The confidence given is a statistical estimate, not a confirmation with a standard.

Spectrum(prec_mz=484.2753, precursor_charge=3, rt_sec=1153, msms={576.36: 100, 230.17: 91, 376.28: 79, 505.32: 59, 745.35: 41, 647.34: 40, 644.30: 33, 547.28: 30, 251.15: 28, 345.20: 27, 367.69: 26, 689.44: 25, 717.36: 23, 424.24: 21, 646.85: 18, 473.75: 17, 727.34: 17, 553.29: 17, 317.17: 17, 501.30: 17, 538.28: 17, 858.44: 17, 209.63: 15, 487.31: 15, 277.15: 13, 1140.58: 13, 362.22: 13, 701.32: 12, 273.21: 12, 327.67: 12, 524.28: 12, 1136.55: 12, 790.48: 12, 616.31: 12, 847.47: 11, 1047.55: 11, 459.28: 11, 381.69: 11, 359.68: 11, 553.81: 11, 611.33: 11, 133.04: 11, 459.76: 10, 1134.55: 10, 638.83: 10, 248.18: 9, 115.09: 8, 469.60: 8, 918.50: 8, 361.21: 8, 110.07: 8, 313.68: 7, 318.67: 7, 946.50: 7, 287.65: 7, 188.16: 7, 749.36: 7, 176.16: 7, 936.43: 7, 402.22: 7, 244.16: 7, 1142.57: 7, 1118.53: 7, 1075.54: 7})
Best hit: (tmt)-DRC(cam)TLAEK(tmt) [near certain, 99%]
PTMs: a TMT 6/10/11-plex tag on the N-terminus, carbamidomethylation on C3 and a TMT 6/10/11-plex tag on K8
Molecular formula: C55[13C]8H109N15[15N]2O19S
Monoisotopic mass: 1449.8015 Da
Intensity explained: 56%
Bonds covered: 7 of 7
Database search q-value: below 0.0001
From protein: Cofilin-1 (CFL1, P23528)
Residues: 145-152
Organism: Homo sapiens
Observed mass: 1449.804 Da
Order not shown by the fragments: none
Ion assignments: 376.28 y1 +K(tmt), 505.32 y2 +E, 576.36 y3 +A, 689.44 y4 +L, 790.48 y5 +T, 553.81 y7++ +RC(cam), 345.20 b1 +(tmt)-D, 501.30 b2 +R, 251.15 b2++, 381.69 b4++ +C(cam)T, 946.50 b6 +LA, 473.75 b6++, 1075.54 b7 +E, 538.28 b7++, 487.31 y2-H2O, 244.16 y2-H2O++, 644.30 b3-NH3, 745.35 b4-NH3, 858.44 b5-NH3, 918.50 a6, 1047.55 a7, 133.04 Imm-C(cam), 230.17 tag ion

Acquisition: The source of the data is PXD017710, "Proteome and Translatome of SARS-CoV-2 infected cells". The sample comes from Homo sapiens. Sample conditions: run type: fraction series; material: cells; fraction: 4. The digestion used trypsin. Mass spectrometer: Q Exactive HF. Fragmentation method: HCD.